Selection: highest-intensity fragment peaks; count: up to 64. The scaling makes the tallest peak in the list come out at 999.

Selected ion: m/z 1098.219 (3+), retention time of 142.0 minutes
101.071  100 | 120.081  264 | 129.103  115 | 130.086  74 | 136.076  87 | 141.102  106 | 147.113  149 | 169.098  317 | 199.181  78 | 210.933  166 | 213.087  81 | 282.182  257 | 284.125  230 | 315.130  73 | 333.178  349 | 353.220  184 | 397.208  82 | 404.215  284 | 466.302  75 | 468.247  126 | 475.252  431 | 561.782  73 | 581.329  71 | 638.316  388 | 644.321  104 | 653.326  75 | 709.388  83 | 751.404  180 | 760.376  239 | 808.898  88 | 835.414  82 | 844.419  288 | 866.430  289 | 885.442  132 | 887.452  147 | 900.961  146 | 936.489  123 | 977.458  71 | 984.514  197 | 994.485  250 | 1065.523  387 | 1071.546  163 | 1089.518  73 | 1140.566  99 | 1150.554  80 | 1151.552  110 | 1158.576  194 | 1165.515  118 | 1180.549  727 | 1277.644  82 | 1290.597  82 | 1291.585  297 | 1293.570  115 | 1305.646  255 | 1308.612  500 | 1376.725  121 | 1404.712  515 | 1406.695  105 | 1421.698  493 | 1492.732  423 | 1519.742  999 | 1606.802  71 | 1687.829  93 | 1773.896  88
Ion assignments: y1 +K at 147.113 | y3 +GE at 333.178 | y4 +A at 404.215 | y5 +A at 475.252 | y6 +Y at 638.316 | y7 +L at 751.404 | y8 +D at 866.430 | y9 +Q at 994.485 | y10 +A at 1065.523 | y11 +D at 1180.549 | y12 +Q at 1308.612 | y13 +L at 1421.698 | y14 +A at 1492.732 | y17 +PAL at 1773.896 | y17++ at 887.452 | b8 at 885.442 | b9 +V at 984.514 | b10 +S at 1071.546 | b11 +S at 1158.576 | b12 +F at 1305.646 | b12++ at 653.326 | b13 +V at 1404.712 | b14 +D at 1519.742 | b14++ at 760.376 | b15++ +P at 808.898 | b16 +A at 1687.829 | b16++ at 844.419 | b17++ +L at 900.961 | b18++ +A at 936.489 | y1-H2O at 129.103 | y1-NH3 at 130.086 | y9-NH3 at 977.458 | y12-H2O at 1290.597 | y12-NH3 at 1291.585 | b11-H2O at 1140.566 | b12-H2O++ at 644.321 | b16-H2O++ at 835.414 | a2 at 199.181 | a12 at 1277.644 | a13 at 1376.725 | internal-PA-CO at 141.102 | internal-PA at 169.098 | internal-DP at 213.087 | internal-PAL at 282.182 | internal-DPA at 284.125 | internal-QDA at 315.130 | internal-PALA at 353.220 | internal-DPAL at 397.208 | internal-PALAL at 466.302 | Imm-Q at 101.071 | Imm-F at 120.081 | Imm-Y at 136.076
Peptide matches: {"LLQGSRDDVSSFVDPALALQDAQDLYAAGEK": "99%"}
PTMs: none; Matched intensity: 91%; Organism: Homo sapiens; Precursor neutral mass: 3291.635 Da; Order not fixed by the main ion series: L1-D8, G29-E30

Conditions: The sample is from Homo sapiens. Recorded for this sample: material: stimulated saliva; extract: LysC and trypsin digest; method: nano-LC C18 reversed phase, Q Exactive HF, top12 DDA HCD. Fragmentation = HCD.